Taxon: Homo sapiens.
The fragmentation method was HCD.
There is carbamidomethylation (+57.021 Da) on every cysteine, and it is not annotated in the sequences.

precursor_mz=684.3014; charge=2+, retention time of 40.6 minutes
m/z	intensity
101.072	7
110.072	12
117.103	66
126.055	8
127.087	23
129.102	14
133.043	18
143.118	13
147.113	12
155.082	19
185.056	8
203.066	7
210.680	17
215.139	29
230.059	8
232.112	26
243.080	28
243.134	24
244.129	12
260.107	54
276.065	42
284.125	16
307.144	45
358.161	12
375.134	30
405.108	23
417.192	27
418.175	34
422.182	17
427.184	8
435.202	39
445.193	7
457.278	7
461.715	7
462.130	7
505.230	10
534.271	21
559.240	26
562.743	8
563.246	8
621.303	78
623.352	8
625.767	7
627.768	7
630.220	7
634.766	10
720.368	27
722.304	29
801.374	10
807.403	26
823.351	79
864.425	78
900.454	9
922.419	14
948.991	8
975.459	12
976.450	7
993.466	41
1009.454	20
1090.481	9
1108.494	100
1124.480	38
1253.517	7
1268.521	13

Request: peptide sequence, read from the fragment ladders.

The precursor is at m/z 684.3014, its charge is 2+, and its neutral mass is 1366.588 Da.

The y ladder begins at 19.018 (water plus a proton) and is read from the C-terminus:
y1 147.113: +128.095 = K
y2 307.144: +160.031 = C(+57.02)
y3 435.202: +128.058 = Q
y4 534.271: +99.069 = V
y5 621.303: +87.032 = S
y6 720.368: +99.065 = V
y7 807.403: +87.035 = S
y8 864.425: +57.022 = G
y9 993.466: +129.041 = E
y10 1108.494: +115.028 = D
y11 1268.521: +160.027 = C(+57.02)
Subtracting the last y ion from MH+: 99.07 = V

b series | from N-terminus | start H+ (1.007):
b2 260.107: +259.100 = a gap that fits C(+57.02) + V, or M + Q (order open)
b3 375.134: +115.027 = D

Calculated mass 1366.586 Da; matched peptide VCDEGSVSVQCK.

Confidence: firm, 99%
Labelled peaks: 101.072 is imm(Q), 129.102 is y1-18, 133.043 is imm(C(cam)), 147.113 is y1, 232.112 is a2, 244.129 is int(GSV), 260.107 is b2, 276.065 is int(CD), 307.144 is y2, 375.134 is b3, 405.108 is int(CDE), 417.192 is y3-18, 418.175 is y3-17, 435.202 is y3, 462.130 is int(CDEG), 534.271 is y4, 621.303 is y5, 625.767 is y11-18^2, 630.220 is b6-18, 634.766 is y11^2, 720.368 is y6, 807.403 is y7, 864.425 is y8, 975.459 is y9-18, 976.450 is y9-17, 993.466 is y9, 1090.481 is y10-18, 1108.494 is y10, 1268.521 is y11